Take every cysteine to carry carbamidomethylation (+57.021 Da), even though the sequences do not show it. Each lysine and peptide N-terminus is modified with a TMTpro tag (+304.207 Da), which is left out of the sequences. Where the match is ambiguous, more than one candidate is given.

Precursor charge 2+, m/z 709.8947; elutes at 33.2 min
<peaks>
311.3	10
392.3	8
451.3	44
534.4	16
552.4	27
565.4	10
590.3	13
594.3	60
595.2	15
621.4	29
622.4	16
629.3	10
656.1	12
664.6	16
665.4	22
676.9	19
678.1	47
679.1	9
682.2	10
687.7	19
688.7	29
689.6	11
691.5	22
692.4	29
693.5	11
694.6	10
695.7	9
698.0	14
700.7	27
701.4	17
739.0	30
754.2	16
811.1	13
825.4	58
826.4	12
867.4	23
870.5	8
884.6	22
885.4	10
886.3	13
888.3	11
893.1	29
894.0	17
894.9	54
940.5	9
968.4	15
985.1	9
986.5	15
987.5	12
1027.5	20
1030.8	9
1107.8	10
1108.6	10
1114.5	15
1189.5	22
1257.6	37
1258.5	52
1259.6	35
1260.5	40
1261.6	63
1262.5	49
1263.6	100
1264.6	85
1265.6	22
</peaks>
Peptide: SSDCITK
Reliability: 0.99
Lower-ranked matches: none found
Theoretical neutral mass: 1417.7732 Da; Mass error: +1.2 ppm; Explained intensity: 23%; Bonds covered: 6 of 6; Protein's organism: Homo sapiens; Precursor neutral mass: 1417.775 Da; Order not shown by the fragments: none
Annotated peaks: 594.3 -> b3 | 825.4 -> y4 | 451.3 -> y1 or a2 | 552.4 -> y2 | 700.7 -> p-H2O++ | 867.4 -> b5 | 665.4 -> y3 | 1027.5 -> y6 | 754.2 -> b4 | 968.4 -> b6 | 595.2 -> b3 M+1 | 826.4 -> y4 M+1 | 940.5 -> y5 | 392.3 -> b1

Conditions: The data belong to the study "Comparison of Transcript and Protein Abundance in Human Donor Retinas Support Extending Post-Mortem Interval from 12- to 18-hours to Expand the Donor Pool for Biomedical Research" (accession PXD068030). Biological source: Homo sapiens. Sample details: material: retina (macular punch inferior to fovea); mixed in multiplex: post-mortem interval 12 h and 18 h, 7 donors; fraction: high pH fraction 23% acetonitrile. Digestion was done with trypsin. Measured on Orbitrap Eclipse (CID). Fragments were measured at unit resolution, so match them within 0.5 m/z.